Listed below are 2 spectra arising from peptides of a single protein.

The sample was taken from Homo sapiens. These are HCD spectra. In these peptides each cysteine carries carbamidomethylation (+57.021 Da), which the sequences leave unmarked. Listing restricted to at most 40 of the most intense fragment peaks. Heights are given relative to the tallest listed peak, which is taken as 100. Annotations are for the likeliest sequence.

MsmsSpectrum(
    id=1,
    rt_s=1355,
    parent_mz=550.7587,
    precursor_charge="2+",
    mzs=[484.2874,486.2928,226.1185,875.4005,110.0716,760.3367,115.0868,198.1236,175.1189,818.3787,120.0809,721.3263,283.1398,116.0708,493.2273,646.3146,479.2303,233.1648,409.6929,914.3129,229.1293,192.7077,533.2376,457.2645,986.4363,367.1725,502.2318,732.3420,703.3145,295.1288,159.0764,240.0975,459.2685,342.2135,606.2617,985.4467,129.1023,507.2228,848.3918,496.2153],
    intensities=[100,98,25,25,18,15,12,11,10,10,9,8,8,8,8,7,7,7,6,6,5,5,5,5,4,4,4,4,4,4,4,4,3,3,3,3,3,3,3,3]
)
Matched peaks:
Imm-H	110.0716
y1	116.0708
a2	198.1236
b2	226.1185
y5-NH3^2	240.0975
b3	283.1398
y4	367.1725
y8^2	409.6929
b10^2	493.2273
y5	496.2153
y10^2	502.2318
internal-PQQ(deam)GGH	606.2617
y7	721.3263
y8	818.3787
b9	848.3918
y9	875.4005
b10	985.4467
y10-NH3	986.4363
Interpretation: PQGPPQQ(deam)GGHP
Certainty: fairly high
Could also be: PQGPPQ(deam)QGGHP (very low)
These differ only in where the modification sits.

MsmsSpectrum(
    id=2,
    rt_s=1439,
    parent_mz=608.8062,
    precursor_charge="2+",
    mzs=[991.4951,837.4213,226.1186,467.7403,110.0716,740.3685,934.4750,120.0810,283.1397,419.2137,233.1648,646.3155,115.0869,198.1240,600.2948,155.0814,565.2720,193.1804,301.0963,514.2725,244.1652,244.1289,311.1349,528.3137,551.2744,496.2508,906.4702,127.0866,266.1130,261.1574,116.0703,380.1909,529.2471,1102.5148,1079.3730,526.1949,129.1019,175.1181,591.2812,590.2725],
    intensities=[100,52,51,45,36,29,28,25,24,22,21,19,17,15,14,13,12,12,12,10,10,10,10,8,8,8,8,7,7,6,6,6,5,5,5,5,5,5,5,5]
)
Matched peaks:
internal-GP-CO	127.0866
internal-GP	155.0814
a2	198.1240
b2	226.1186
y2	244.1289
b3-NH3	266.1130
b3	283.1397
b4	380.1909
y8^2	419.2137
y9^2	467.7403
y10^2	496.2508
y5	514.2725
precursor-NH3^2	600.2948
y7	740.3685
y8	837.4213
y9	934.4750
y10	991.4951
Interpretation: PQGPPPQ(deam)GGRPQ
Certainty: high

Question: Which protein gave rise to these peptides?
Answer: Salivary acidic proline-rich phosphoprotein 1/2 (PRH1, P02810).

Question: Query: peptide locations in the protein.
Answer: PQGPPQQGGHP (91-101), PQGPPPQGGRPQ (146-157).

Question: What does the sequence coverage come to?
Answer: 23 out of 166 residues (14%).